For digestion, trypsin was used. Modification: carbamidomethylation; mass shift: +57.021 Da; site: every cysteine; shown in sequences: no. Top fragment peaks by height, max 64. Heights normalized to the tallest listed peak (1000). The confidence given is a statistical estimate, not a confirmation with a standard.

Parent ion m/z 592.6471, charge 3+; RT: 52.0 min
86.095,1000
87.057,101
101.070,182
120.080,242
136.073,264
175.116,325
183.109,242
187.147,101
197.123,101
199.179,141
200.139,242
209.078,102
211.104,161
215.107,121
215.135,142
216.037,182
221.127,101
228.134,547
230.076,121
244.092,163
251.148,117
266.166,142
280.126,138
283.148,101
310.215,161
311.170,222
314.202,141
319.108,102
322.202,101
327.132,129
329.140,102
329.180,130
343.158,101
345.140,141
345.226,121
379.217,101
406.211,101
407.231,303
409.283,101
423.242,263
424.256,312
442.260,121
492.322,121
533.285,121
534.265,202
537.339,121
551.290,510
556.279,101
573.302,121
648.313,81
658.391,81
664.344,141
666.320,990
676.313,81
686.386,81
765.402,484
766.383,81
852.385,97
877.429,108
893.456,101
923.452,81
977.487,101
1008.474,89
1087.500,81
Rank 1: LNLTIVNDQVDQTFR
Confidence in the match: likely
Could also be: LNLTLVNDQVDQTFR, long shot
These differ only by I and L, which have the same mass.
Assigned peaks for the leading candidate: 175.12 [y1], 423.24 [y3], 551.29 [y4], 666.32 [y5], 765.40 [y6], 893.46 [y7], 1008.47 [y8], 228.13 [b2], 442.26 [b4], 406.21 [y3-NH3], 533.29 [y4-H2O], 534.27 [y4-NH3], 648.31 [y5-H2O], 766.38 [y13-NH3++], 211.10 [b2-NH3], 424.26 [b4-H2O], 537.34 [b5-H2O], 200.14 [a2], 187.15 [int(LT-CO)], 215.11 [int(VD)], 215.14 [int(LT)], 230.08 [int(ND)], 244.09 [int(DQ)], 311.17 [int(NLT-H2O)], 314.20 [int(TIV)], 327.13 [int(DQT-H2O)], 329.14 [int(VND)], 329.18 [int(NLT)], 343.16 [int(DQV)], 345.14 [int(DQT)], 86.10 [imm. L/I], 87.06 [imm. N], 101.07 [imm. Q], 120.08 [imm. F]